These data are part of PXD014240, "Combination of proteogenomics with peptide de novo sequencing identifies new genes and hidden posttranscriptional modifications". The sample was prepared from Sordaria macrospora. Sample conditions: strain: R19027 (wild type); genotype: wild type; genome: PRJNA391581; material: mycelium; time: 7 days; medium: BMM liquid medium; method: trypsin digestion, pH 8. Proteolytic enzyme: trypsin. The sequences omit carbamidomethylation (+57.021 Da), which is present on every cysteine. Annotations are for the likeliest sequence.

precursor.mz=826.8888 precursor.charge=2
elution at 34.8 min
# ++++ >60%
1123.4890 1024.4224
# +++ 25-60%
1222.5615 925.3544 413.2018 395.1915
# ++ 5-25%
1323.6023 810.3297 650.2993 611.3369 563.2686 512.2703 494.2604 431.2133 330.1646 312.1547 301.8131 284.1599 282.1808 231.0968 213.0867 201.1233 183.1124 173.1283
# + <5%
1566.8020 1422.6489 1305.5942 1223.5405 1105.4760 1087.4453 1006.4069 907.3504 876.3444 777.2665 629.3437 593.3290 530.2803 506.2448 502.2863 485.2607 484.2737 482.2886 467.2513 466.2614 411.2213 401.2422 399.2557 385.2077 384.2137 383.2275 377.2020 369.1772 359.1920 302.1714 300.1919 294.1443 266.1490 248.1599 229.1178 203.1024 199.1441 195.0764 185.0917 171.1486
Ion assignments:
248.1599 → y2
377.2020 → y3
506.2448 → y4
563.2686 → y5
650.2993 → y6
810.3297 → y7
925.3544 → y8
1024.4224 → y9
1123.4890 → y10
1222.5615 → y11
1323.6023 → y12
231.0968 → b2
330.1646 → b3
431.2133 → b4
530.2803 → b5
629.3437 → b6
359.1920 → y3-H2O
907.3504 → y8-H2O
1006.4069 → y9-H2O
1105.4760 → y10-H2O
1305.5942 → y12-H2O
213.0867 → b2-H2O
312.1547 → b3-H2O
413.2018 → b4-H2O
512.2703 → b5-H2O
611.3369 → b6-H2O
203.1024 → a2
302.1714 → a3
502.2863 → a5
171.1486 → internal VV-CO
173.1283 → internal TV-CO
183.1124 → internal TV-H2O
199.1441 → internal VV
201.1233 → internal TV
282.1808 → internal VTV-H2O
300.1919 → internal VTV
Sequence: ETVTVVVDCSGEETK 0.99
Mods: only the fixed ones; Chemical formula: C67H113N17O29S; Calculated monoisotopic mass: 1651.7611 Da; Bonds covered: 12 of 14; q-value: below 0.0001; Protein match: Ribosomal RNA-processing protein 43 (SMACR_02888, A0A8S8ZH46); Precursor neutral mass: 1651.763 Da; Order not fixed by the main ion series: E1-T2, T14-K15